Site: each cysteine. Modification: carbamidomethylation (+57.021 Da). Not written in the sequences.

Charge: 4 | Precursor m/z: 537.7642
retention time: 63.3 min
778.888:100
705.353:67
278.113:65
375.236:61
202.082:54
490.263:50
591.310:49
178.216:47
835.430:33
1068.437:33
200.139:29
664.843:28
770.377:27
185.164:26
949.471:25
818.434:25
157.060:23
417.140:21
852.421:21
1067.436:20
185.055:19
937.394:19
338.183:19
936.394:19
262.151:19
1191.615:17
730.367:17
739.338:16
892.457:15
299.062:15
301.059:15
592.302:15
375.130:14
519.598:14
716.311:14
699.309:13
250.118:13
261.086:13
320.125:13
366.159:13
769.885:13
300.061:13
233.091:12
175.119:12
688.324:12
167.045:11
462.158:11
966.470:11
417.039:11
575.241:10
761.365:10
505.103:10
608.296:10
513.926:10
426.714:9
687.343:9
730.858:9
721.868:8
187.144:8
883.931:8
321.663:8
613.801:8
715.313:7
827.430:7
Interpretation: SNYNLPMHK[GG]MINTDLSR (prob. 99%)
Calculated mass: 2147.0252 Da
Explained intensity: 60%
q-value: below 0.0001
Taxon: Homo sapiens
Peak identities: {"778.888": "y12^2+", "705.353": "y6", "278.113": "NY internal", "375.236": "y3", "202.082": "b2", "490.263": "y4", "591.310": "y5", "835.430": "y13^2+", "664.843": "y10^2+", "949.471": "y8", "818.434": "y7", "852.421": "PMHK[GG]MI internal", "185.055": "b2-NH3", "262.151": "y2", "1191.615": "y9", "730.367": "y11^2+", "739.338": "PMHK[GG]M internal", "892.457": "y14^2+", "519.598": "y12^3+", "250.118": "NY-CO internal", "366.159": "PMH internal", "769.885": "y12-H2O^2+", "175.119": "y1", "688.324": "y6-NH3", "462.158": "b4-NH3", "575.241": "b5-NH3", "608.296": "PMHK[GG] internal", "687.343": "y6-H2O", "883.931": "y14-NH3^2+"}

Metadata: The specimen is from Homo sapiens. Enzyme: trypsin. Run on Orbitrap Fusion Lumos, fragmented with HCD.